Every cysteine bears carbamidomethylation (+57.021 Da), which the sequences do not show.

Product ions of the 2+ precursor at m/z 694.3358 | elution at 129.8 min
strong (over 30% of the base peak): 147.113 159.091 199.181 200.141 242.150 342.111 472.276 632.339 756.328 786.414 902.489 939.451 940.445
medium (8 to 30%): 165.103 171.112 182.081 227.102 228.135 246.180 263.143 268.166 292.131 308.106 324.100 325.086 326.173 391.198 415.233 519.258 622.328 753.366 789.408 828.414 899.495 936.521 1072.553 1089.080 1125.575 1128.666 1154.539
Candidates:
- QVYQLPGLFCY, probability 95%
Explained intensity: 35%
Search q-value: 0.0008
Precursor neutral mass: 1386.657 Da
Order not fixed by the main ion series: Q1-V2, P6-G7
Peak identities:
182.08 y1
342.11 y2
756.33 y6
228.14 b2
391.20 b3
519.26 b4
632.34 b5
786.41 b7
899.50 b8
324.10 y2-H2O
200.14 a2
268.17 internal LPG
415.23 internal PGLF

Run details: Material from Cricetulus griseus was analysed. The sample: strain: CHO-K1 (monoclonal antibody producing); material: cells; medium: SFM-II; treatment: temperature shift to 31 °C. The protease here was trypsin. Instrument used: Orbitrap Eclipse. Fragmentation used: HCD.